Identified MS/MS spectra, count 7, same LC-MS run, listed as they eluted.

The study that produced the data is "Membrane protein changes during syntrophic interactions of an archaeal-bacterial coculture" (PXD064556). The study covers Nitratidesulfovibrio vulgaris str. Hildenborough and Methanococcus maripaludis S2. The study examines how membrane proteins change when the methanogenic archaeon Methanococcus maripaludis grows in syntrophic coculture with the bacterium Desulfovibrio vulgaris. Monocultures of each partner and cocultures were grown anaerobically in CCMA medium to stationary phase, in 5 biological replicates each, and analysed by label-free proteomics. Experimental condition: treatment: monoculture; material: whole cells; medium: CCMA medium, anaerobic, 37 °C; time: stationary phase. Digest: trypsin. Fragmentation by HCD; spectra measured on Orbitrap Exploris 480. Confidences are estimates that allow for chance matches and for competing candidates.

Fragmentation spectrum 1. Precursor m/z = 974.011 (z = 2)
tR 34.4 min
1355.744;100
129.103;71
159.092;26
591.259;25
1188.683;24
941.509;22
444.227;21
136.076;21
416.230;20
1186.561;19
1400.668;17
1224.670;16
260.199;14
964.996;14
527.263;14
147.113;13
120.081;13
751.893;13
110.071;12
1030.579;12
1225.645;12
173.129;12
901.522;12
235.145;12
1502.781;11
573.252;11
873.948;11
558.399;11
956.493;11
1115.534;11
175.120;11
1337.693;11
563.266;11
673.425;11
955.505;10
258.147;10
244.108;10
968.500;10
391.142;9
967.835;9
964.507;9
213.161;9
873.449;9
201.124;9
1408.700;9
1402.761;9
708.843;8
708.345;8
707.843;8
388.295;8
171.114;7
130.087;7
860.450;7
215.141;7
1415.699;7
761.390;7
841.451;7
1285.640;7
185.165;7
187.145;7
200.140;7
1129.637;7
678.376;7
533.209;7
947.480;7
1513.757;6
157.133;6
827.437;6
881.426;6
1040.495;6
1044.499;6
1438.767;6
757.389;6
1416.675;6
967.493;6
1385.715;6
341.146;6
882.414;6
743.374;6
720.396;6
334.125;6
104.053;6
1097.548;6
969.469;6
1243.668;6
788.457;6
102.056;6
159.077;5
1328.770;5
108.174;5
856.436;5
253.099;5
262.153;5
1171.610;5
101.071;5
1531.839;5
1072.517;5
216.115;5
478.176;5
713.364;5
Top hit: SLGWM(ox)PEVELDDGIKKI selected as M+1 (99%)
Modifications: oxidation on M5
Elemental formula: C87H140N20O28S
Matched intensity: 43%
Order not fixed by the main ion series: S1-L2, P6-E7, G13-I14, K16-I17
Annotated peaks: 102.056 -> imm E, 104.053 -> imm M, 159.092 -> imm W, 173.129 -> a(2), 201.124 -> b(2), 258.147 -> b(3), 260.199 -> y(2), 388.295 -> y(3), 391.142 -> internal-GWM(ox), 416.230 -> a(4), 444.227 -> b(4), 527.263 -> b(5)-CH4SO, 558.399 -> y(5), 563.266 -> a(5), 573.252 -> b(5)-H2O, 591.259 -> b(5), 673.425 -> y(6), 678.376 -> y(12)++, 743.374 -> y(13)-NH3++, 751.893 -> y(13)++, 788.457 -> y(7), 841.451 -> y(15)-CH4SO++, 873.449 -> y(15)++, 873.948 -> y(15)++ isotope, 901.522 -> y(8), 941.509 -> precursor-CH4SO++, 964.507 -> precursor-H2O++, 964.996 -> precursor-NH3++, 1030.579 -> y(9), 1129.637 -> y(10), 1355.744 -> y(12), 1502.781 -> y(13)

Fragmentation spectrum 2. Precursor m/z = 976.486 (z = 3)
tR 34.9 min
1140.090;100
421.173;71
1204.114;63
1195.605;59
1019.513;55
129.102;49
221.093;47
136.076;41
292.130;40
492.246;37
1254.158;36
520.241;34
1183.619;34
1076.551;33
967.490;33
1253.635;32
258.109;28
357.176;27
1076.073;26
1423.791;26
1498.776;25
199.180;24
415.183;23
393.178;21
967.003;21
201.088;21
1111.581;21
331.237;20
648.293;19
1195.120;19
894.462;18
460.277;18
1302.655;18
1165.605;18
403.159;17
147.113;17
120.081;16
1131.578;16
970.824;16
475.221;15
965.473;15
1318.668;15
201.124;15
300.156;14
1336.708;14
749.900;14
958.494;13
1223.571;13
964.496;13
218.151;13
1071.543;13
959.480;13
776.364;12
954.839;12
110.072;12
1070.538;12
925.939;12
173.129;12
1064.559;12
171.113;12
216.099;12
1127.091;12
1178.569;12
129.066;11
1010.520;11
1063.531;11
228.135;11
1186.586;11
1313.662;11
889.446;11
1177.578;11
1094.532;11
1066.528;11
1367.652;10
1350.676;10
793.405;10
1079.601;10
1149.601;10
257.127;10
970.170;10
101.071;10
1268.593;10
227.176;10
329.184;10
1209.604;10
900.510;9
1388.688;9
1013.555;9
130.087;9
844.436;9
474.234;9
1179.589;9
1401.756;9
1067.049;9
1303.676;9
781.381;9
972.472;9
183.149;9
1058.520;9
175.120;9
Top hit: YGAEVQGAISYTTSPVHTTEQFVELAK selected as M+1 (95%)
Modifications: none
Elemental formula: C131H200N32O44
Matched intensity: 67%
Order not fixed by the main ion series: Y1-G2, S10-Y11, T19-V23
Annotated peaks: 101.071 -> imm Q, 110.072 -> imm H, 120.081 -> imm F, 129.066 -> internal-GA, 129.102 -> y(1)-H2O, 130.087 -> y(1)-NH3, 136.076 -> imm Y, 147.113 -> y(1), 201.088 -> internal-AE, 201.124 -> y(2)-NH3, 218.151 -> y(2), 221.093 -> b(2), 228.135 -> internal-VQ, 257.127 -> internal-QGA, 258.109 -> internal-EQ, 292.130 -> b(3), 300.156 -> internal-AEV, 329.184 -> internal-GAIS, 331.237 -> y(3), 357.176 -> internal-EVQ, 393.178 -> a(4), 403.159 -> b(4)-H2O, 421.173 -> b(4), 460.277 -> y(4), 492.246 -> a(5), 520.241 -> b(5), 648.293 -> b(6), 749.900 -> y(13)++, 776.364 -> b(8), 793.405 -> y(14)++, 889.446 -> b(9), 894.462 -> y(16)++, 967.003 -> y(17)-H2O++, 967.490 -> y(17)-NH3++, 970.170 -> precursor-H2O+++, 1010.520 -> y(18)-H2O++, 1019.513 -> y(18)++, 1064.559 -> y(9), 1067.049 -> y(19)-H2O++, 1076.073 -> y(19)++, 1111.581 -> y(20)++, 1131.578 -> y(21)-NH3++, 1140.090 -> y(21)++, 1165.605 -> y(10), 1195.120 -> y(22)-H2O++, 1195.605 -> y(22)-NH3++, 1204.114 -> y(22)++, 1223.571 -> b(12)-NH3, 1253.635 -> y(23)++, 1302.655 -> y(11), 1401.756 -> y(12), 1498.776 -> y(13)

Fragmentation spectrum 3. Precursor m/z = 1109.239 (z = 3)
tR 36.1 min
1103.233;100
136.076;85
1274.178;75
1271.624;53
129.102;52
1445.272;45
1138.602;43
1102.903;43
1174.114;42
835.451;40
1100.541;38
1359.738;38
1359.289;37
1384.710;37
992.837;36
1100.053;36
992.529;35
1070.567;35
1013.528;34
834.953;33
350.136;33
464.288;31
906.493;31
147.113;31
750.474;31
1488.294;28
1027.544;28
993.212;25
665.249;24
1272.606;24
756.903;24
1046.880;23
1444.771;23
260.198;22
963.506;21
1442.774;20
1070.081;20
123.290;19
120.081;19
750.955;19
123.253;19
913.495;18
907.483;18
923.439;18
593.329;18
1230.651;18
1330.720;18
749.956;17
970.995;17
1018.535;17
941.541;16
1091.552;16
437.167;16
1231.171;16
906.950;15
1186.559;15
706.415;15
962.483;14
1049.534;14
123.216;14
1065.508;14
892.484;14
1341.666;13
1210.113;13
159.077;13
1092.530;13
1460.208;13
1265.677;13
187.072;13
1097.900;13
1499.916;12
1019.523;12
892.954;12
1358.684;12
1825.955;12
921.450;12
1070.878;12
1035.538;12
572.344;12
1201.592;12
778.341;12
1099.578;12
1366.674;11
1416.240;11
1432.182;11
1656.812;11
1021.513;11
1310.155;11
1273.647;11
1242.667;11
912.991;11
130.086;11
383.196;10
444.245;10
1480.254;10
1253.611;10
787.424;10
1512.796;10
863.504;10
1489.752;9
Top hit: DAYSGNGISLAHINKDGVKLYSDAEIEGFLK selected as M+1 (99%)
Modifications: none
Elemental formula: C148H230N38O49
Matched intensity: 65%
Order not fixed by the main ion series: D1-A2, N6-G7, N14-D16, G17-V18, Y21-S22, G28-F29
Annotated peaks: 120.081 -> imm F, 129.102 -> y(1)-H2O, 130.086 -> y(1)-NH3, 136.076 -> imm Y, 147.113 -> y(1), 159.077 -> a(2), 187.072 -> b(2), 260.198 -> y(2), 350.136 -> b(3), 437.167 -> b(4), 464.288 -> y(4), 593.329 -> y(5), 665.249 -> b(7), 706.415 -> y(6), 756.903 -> y(13)++, 778.341 -> b(8), 834.953 -> y(15)++, 835.451 -> y(7), 906.493 -> y(8), 906.950 -> b(18)++, 962.483 -> b(19)-NH3++, 970.995 -> b(19)++, 992.529 -> y(28)+++, 1013.528 -> y(18)++, 1018.535 -> b(20)-H2O++, 1021.513 -> y(9), 1027.544 -> b(20)++, 1046.880 -> y(29)+++, 1070.081 -> y(19)++, 1100.053 -> b(21)-H2O++, 1100.541 -> b(21)-NH3++, 1102.903 -> precursor-H2O+++, 1103.233 -> precursor-NH3+++, 1138.602 -> y(20)++, 1174.114 -> y(21)++, 1186.559 -> b(12), 1201.592 -> b(23)-NH3++, 1210.113 -> b(23)++, 1230.651 -> y(22)++, 1253.611 -> y(11)-H2O, 1265.677 -> y(23)-NH3++, 1271.624 -> y(11), 1274.178 -> y(23)++, 1310.155 -> b(25)++, 1330.720 -> y(24)++, 1366.674 -> b(26)++, 1384.710 -> y(12), 1416.240 -> y(26)++, 1444.771 -> y(27)++, 1445.272 -> y(27)++ isotope, 1488.294 -> y(28)++, 1512.796 -> y(13), 1656.812 -> b(16)

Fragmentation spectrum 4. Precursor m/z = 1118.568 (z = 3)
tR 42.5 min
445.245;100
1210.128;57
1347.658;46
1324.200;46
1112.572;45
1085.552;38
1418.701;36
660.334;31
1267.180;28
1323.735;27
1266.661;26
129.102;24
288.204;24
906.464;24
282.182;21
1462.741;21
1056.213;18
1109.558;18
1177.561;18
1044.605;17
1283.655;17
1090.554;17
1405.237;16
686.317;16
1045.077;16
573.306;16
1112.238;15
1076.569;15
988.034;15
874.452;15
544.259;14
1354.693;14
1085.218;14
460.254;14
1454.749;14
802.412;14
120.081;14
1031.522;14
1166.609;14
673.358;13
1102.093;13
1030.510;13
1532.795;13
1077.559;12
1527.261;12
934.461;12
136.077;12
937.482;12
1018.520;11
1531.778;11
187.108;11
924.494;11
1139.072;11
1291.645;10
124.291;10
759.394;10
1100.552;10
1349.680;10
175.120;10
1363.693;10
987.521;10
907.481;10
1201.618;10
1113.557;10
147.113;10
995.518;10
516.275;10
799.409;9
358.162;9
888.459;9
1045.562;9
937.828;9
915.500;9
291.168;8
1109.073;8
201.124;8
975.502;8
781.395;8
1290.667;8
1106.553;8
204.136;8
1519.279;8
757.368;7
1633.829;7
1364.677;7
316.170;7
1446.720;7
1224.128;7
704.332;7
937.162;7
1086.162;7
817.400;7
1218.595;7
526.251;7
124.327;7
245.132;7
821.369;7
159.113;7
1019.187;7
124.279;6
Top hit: VSLEDYNLSEDLKVRLDSAEGIFVSGAPGSGK selected as M+1 (99%)
Modifications: none
Elemental formula: C146H234N38O52
Matched intensity: 51%
Order not fixed by the main ion series: Y6-N7, D11-L12, K13-V14, R15-D17, S18-E20, G21-I22, P28-G29
Annotated peaks: 120.081 -> imm F, 129.102 -> y(1)-H2O, 136.077 -> imm Y, 147.113 -> y(1), 159.113 -> a(2), 187.108 -> b(2), 201.124 -> internal-SL, 204.136 -> y(2), 282.182 -> b(3)-H2O, 291.168 -> y(3), 358.162 -> internal-LED, 445.245 -> y(5), 516.275 -> y(6), 526.251 -> b(5)-H2O, 544.259 -> b(5), 573.306 -> y(7), 660.334 -> y(8), 759.394 -> y(9), 821.369 -> b(7), 874.452 -> y(18)++, 888.459 -> y(10)-H2O, 906.464 -> y(10), 934.461 -> b(8), 988.034 -> y(20)++, 995.518 -> b(17)++, 1030.510 -> b(18)-NH3++, 1076.569 -> y(12), 1085.218 -> y(31)+++, 1085.552 -> y(31)+++ isotope, 1102.093 -> y(22)++, 1112.238 -> precursor-H2O+++, 1112.572 -> precursor-NH3+++, 1139.072 -> b(20)++, 1166.609 -> y(23)++, 1201.618 -> y(24)-NH3++, 1210.128 -> y(24)++, 1224.128 -> b(22)++, 1266.661 -> y(25)++, 1363.693 -> y(15), 1405.237 -> y(27)++, 1454.749 -> b(27)++, 1462.741 -> y(28)++, 1527.261 -> y(29)++, 1531.778 -> b(29)++

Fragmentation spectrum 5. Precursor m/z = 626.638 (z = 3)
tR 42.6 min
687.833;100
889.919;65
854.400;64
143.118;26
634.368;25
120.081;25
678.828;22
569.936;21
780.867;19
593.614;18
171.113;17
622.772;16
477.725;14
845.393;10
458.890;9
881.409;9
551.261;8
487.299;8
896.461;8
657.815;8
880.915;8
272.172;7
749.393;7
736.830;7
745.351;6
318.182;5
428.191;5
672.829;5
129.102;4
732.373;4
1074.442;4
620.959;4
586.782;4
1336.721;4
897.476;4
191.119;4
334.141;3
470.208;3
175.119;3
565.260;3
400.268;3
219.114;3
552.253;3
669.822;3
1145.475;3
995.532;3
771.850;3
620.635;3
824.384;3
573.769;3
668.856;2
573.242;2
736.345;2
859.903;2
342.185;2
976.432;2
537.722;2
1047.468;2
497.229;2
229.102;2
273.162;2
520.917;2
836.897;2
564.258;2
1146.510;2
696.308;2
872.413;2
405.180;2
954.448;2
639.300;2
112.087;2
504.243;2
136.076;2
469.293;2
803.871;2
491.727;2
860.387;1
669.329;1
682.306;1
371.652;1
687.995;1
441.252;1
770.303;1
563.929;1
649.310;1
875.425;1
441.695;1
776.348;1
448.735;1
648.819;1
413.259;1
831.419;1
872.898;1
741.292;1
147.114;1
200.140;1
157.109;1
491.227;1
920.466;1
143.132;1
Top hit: VAFADPMLVFDFSKPR, carrying a calcium ion in place of two protons (+37.947 Da) at an undetermined site (90%)
Annotated peaks: 112.087 -> imm R-NH3, 120.081 -> imm F, 143.118 -> a(2), 157.109 -> y(1)-H2O, 171.113 -> b(2), 175.119 -> y(1), 191.119 -> internal-AF-CO, 219.114 -> internal-AF, 229.102 -> internal-PM, 272.172 -> y(2), 318.182 -> b(3), 342.185 -> internal-PML, 400.268 -> y(3), 441.252 -> internal-PMLV, 448.735 -> y(7)++, 469.293 -> y(4)-H2O, 487.299 -> y(4), 569.936 -> y(14)+++, 593.614 -> y(15)+++, 620.635 -> precursor-H2O+++, 620.959 -> precursor-NH3+++, 634.368 -> y(5), 668.856 -> y(11)++, 732.373 -> y(6)-NH3, 736.345 -> y(12)-H2O++, 736.830 -> y(12)-NH3++, 745.351 -> y(12)++, 749.393 -> y(6), 780.867 -> y(13)++, 803.871 -> b(14)++, 845.393 -> y(14)-H2O++, 854.400 -> y(14)++, 880.915 -> y(15)-H2O++, 881.409 -> y(15)-NH3++, 889.919 -> y(15)++, 896.461 -> y(7), 995.532 -> y(8), 1336.721 -> y(11)

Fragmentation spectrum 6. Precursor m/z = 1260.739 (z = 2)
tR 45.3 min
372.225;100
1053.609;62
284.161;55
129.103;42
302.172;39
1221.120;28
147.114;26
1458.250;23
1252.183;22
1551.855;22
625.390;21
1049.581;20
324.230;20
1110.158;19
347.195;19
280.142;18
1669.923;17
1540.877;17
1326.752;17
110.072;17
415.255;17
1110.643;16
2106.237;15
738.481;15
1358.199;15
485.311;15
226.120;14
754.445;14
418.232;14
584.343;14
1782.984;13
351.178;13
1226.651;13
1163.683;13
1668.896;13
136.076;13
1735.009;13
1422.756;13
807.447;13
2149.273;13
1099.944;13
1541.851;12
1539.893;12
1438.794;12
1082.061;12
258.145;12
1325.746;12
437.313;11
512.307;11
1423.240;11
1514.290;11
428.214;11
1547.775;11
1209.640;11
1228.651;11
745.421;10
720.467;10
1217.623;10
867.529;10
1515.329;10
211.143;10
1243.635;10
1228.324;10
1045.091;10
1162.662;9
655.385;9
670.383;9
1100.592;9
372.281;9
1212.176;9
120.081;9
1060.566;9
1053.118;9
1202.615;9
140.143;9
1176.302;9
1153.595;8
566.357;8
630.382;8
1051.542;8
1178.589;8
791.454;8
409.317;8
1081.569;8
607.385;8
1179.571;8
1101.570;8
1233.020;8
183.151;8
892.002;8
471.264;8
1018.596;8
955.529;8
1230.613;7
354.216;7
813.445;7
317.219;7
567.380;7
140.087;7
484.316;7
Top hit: TSILPLLLETLYINKHNALPQK selected as M+1 (99%)
Modifications: none
Elemental formula: C117H195N29O32
Matched intensity: 40%
Order not fixed by the main ion series: T1-I3, N14-K15, N17-A18, P20-Q21
Annotated peaks: 110.072 -> imm H, 129.103 -> y(1)-H2O, 136.076 -> imm Y, 147.114 -> y(1), 258.145 -> y(2)-NH3, 284.161 -> b(3)-H2O, 302.172 -> b(3), 324.230 -> internal-ILP, 354.216 -> y(3)-H2O, 372.225 -> y(3), 415.255 -> b(4), 437.313 -> internal-ILPL, 484.316 -> a(5), 485.311 -> y(4), 512.307 -> b(5), 566.357 -> internal-PLLLE, 607.385 -> b(6)-H2O, 625.390 -> b(6), 670.383 -> y(6), 720.467 -> b(7)-H2O, 738.481 -> b(7), 807.447 -> y(7), 1049.581 -> y(9), 1053.118 -> y(18)++, 1162.662 -> y(10), 1325.746 -> y(11), 1326.752 -> y(11) isotope, 1438.794 -> y(12), 1539.893 -> y(13), 1668.896 -> y(14)

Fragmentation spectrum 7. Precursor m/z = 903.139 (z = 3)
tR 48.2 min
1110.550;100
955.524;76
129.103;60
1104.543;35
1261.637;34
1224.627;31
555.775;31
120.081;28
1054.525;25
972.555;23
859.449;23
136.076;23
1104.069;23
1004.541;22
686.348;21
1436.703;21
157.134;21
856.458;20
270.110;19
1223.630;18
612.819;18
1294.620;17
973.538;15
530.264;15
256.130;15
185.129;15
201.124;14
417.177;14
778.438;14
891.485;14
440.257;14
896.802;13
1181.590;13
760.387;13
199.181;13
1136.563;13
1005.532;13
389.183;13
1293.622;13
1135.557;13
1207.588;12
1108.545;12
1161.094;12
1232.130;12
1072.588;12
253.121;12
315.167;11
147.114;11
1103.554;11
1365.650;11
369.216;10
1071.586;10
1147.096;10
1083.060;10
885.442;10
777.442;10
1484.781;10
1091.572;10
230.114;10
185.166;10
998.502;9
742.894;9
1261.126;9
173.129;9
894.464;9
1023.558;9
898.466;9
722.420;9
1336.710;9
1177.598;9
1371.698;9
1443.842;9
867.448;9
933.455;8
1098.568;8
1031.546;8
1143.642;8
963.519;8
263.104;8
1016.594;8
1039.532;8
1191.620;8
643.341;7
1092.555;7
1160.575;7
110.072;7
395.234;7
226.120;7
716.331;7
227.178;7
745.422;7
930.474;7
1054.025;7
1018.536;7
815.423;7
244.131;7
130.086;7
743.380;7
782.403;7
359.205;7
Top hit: VGSLREDVVPGDFLIPNDFLEFTK (90%)
Modifications: none
Elemental formula: C125H191N29O38
Matched intensity: 38%
Order not fixed by the main ion series: V1-S3, L4-V8, P10-D12, P16-E21, F22-T23
Annotated peaks: 120.081 -> imm F, 129.103 -> a(2), 130.086 -> y(1)-NH3, 147.114 -> y(1), 226.120 -> b(3)-H2O, 244.131 -> b(3), 270.110 -> internal-PGD, 395.234 -> y(3), 417.177 -> internal-PGDF, 530.264 -> internal-PGDFL, 555.775 -> y(9)++, 612.819 -> b(12)++, 686.348 -> b(13)++, 716.331 -> internal-PNDFLE, 742.894 -> b(14)++, 856.458 -> b(8), 955.524 -> b(9), 1091.572 -> b(11)-H2O, 1110.550 -> y(9), 1207.588 -> b(12)-NH3, 1223.630 -> y(10), 1224.627 -> b(12), 1336.710 -> y(11), 1371.698 -> b(13), 1484.781 -> b(14)